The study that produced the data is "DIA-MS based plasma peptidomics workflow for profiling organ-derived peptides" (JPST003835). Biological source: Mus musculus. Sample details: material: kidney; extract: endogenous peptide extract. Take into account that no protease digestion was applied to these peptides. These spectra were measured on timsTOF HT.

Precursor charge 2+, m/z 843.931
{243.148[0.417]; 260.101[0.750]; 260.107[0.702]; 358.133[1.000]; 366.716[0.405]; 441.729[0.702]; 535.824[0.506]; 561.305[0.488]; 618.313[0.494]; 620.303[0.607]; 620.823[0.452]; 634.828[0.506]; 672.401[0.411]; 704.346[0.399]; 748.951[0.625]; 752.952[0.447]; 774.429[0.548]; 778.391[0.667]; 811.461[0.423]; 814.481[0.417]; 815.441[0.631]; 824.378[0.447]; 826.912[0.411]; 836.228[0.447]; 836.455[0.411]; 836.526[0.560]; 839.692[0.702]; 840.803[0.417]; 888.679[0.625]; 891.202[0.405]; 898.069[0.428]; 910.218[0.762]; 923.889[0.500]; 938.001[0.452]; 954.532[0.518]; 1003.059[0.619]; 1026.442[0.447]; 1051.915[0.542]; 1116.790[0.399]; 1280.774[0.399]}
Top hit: DNQLQEGKNVIGLQM
Estimated probability: 60%
Runners-up: none close
Interpreted peaks: [(260.107, "y2-H2O"), (358.133, "b3"), (561.305, "y5"), (774.429, "y7")]